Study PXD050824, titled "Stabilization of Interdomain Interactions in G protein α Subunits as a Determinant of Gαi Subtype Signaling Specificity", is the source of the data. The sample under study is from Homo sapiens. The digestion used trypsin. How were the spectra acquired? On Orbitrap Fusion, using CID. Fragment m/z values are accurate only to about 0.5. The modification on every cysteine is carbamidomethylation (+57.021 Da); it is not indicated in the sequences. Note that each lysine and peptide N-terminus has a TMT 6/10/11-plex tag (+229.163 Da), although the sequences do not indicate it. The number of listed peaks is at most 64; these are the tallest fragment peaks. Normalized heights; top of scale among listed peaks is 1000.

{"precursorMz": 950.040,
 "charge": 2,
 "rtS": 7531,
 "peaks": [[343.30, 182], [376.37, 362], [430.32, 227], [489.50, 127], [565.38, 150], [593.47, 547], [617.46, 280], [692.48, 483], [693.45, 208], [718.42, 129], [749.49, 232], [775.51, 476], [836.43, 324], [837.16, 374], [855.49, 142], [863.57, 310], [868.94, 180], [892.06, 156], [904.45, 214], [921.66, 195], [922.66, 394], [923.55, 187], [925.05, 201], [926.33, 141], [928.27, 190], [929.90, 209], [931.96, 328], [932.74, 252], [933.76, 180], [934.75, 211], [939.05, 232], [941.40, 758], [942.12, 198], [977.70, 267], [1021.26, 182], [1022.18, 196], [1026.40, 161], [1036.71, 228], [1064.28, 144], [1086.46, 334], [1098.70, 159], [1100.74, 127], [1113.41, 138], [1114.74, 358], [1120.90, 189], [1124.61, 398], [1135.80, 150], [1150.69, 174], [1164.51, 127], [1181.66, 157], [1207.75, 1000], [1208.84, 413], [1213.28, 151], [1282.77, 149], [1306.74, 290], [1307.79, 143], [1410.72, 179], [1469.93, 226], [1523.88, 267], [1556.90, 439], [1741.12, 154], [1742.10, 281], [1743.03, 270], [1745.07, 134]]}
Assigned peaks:
343.30 b1+
376.37 y1+
430.32 b2+
489.50 y2+
565.38 a3+
593.47 b3+
617.46 y4+
692.48 b4+
693.45 b4+ iso1
718.42 y5+
749.49 b5+
775.51 y6+
863.57 b6+
922.66 y7+
923.55 y7+ iso1
941.40 parent-H2O++
977.70 b7+
1036.71 y8+
1124.61 b8+
1150.69 y9+
1181.66 b9+
1207.75 y10+
1208.84 y10+ iso1
1282.77 b10+
1306.74 y11+
1307.79 y11+ iso1
1410.72 b12+
1469.93 y12+
1523.88 b13+
1556.90 y13+
Rank 1: LSYVGNNFGTGALK
Certainty: 99%
PTMs: only the fixed ones
Monoisotopic mass: 1898.0667 Da
Explained intensity: 57%
Protein: DNA-directed RNA polymerase I subunit RPA49 (POLR1E, Q9GZS1)
Protein positions: 67-80
Observed mass: 1898.065 Da
Order taken from the database: G11-A12